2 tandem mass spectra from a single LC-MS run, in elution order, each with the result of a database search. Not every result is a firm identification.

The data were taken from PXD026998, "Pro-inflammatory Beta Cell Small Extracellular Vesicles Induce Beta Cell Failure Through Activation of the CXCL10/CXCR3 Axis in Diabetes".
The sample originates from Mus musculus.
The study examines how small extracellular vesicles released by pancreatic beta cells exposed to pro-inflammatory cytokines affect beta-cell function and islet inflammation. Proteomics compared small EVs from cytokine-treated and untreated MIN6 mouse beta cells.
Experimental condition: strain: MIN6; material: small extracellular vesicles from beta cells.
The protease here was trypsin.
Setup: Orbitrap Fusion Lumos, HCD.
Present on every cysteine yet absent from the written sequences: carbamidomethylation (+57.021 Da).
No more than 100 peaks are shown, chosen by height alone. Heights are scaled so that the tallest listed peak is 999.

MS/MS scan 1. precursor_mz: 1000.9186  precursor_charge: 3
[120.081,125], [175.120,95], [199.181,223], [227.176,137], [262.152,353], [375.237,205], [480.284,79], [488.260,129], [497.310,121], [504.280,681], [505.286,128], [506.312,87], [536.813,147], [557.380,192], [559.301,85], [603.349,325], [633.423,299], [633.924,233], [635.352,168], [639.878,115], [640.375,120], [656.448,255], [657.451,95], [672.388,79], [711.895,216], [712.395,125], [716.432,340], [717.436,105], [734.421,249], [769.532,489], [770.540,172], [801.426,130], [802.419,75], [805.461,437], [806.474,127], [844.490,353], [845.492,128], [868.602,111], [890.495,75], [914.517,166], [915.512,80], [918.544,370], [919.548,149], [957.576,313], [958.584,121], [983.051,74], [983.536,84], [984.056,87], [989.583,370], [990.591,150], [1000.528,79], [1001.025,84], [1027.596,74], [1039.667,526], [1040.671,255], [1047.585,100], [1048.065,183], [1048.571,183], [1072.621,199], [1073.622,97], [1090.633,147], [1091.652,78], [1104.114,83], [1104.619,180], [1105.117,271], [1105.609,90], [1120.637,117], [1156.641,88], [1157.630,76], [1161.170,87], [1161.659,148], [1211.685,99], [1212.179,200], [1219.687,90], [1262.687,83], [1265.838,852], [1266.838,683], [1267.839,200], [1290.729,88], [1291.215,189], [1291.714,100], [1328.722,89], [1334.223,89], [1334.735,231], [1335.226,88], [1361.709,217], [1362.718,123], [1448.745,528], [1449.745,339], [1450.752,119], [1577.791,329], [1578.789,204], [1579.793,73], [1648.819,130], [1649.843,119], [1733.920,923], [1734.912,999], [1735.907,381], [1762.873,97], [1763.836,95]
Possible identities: unidentified

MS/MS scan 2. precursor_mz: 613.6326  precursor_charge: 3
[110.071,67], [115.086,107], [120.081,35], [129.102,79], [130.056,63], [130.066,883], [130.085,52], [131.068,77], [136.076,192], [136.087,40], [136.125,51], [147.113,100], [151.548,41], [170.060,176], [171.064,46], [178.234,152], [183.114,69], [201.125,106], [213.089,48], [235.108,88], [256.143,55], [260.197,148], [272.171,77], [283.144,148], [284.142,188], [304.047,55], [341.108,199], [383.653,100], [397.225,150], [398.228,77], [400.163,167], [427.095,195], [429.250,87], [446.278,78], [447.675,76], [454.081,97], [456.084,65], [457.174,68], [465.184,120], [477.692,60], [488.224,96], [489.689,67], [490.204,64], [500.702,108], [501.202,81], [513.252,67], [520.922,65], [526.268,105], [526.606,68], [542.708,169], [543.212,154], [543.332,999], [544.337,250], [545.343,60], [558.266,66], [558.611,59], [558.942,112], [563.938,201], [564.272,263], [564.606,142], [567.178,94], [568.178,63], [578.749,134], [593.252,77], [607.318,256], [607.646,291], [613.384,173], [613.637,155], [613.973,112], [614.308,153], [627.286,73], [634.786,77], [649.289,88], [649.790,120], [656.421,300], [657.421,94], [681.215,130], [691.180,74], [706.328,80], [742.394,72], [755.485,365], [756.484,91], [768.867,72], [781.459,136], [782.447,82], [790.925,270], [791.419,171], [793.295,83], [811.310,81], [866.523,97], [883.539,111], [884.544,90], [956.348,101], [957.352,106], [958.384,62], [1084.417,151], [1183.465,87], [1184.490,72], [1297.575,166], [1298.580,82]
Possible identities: none found